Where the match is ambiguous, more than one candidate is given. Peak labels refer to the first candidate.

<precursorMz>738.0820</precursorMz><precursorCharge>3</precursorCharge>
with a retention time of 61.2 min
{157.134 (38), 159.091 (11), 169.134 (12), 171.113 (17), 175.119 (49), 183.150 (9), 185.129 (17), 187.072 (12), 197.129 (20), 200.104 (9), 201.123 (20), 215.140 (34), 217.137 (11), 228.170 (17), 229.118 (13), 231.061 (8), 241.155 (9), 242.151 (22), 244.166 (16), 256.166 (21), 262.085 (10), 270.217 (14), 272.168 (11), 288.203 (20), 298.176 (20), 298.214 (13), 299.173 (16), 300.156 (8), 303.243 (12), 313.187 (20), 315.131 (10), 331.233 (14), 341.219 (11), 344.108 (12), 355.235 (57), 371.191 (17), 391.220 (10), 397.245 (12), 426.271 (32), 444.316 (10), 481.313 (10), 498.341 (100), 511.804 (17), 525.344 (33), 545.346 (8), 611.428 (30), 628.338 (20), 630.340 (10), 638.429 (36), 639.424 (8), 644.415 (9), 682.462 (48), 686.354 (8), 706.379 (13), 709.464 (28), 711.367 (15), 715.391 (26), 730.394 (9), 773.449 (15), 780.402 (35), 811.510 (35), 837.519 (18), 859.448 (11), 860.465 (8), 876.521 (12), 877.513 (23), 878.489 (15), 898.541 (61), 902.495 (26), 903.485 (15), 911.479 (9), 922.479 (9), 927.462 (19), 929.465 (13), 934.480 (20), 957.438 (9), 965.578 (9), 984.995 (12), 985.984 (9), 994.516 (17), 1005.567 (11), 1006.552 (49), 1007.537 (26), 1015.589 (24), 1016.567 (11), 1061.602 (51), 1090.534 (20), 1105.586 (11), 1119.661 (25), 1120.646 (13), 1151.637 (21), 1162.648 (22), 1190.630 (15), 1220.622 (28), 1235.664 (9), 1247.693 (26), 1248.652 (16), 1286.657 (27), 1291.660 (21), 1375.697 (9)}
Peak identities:
175.119 y1
288.203 y2
498.341 y4
611.428 y5
682.462 y6
811.510 y7
898.541 y8
1061.602 y9
1190.630 y10
185.129 b1
242.151 b2
426.271 b3
525.344 b4
638.429 b5
709.464 b6
355.235 b6++
837.519 b7
965.578 b8
511.804 b9++
1151.637 b10
481.313 y4-NH3
397.245 y7-H2O++
1005.567 b9-NH3
157.134 a1
313.187 int LAQ
315.131 int QGE
341.219 int GK[Propionyl]V
Hits:
1. [Propionyl]-KGK[Propionyl]VLAQQGEYSEAIPILR | 70%
2. K[Propionyl]GK[Propionyl]VLAQQGEYSEAIPILR | 20%
Species: Homo sapiens

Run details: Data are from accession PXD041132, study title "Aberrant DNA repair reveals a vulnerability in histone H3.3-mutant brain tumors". The sample under study is from Homo sapiens. The sample was digested using trypsin. The measurements used Q Exactive HF as the mass spectrometer and HCD for fragmentation.